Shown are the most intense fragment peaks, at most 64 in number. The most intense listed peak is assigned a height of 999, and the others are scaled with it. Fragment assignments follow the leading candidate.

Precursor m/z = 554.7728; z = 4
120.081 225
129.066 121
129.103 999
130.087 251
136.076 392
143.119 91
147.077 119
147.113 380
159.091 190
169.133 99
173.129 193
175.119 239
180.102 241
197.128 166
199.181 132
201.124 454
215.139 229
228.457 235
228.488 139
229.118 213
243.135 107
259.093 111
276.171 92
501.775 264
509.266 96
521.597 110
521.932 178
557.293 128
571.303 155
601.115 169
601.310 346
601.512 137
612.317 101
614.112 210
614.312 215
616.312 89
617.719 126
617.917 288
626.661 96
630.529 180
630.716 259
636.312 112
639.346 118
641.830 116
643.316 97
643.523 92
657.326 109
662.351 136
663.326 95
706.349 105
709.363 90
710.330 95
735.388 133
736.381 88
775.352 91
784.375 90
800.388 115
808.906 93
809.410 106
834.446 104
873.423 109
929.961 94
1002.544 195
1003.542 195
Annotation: Imm-F (120.081) | y1-H2O (129.103) | y1-NH3 (130.087) | y1 (147.113) | Imm-W (159.091) | a2 (201.124) | b2 (229.118) | y15+++ (663.326) | y16+++ (706.349) | b6-H2O (710.330) | y12-NH3++ (800.388) | y12++ (808.906) | y12++ iso1 (809.410) | y13++ (873.423) | y14++ (929.961)
Leading candidate: VEELEQERNHWQSEFKK
Conf.: 0.90
PTMs: none
Monoisotopic mass: 2215.0658 Da
Matched intensity: 32%
Cleavages seen: 6 of 16
Taxon: Homo sapiens
Neutral mass: 2215.062 Da

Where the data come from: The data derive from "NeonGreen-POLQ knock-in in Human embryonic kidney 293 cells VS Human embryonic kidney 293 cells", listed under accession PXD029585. The sample comes from Homo sapiens. Experimental condition: strain: HEK-293T; material: nuclear extract; extract: mNeonGreen-Trap immunoprecipitation. Proteolysis was carried out with trypsin. These are HCD spectra acquired on Orbitrap Exploris 480.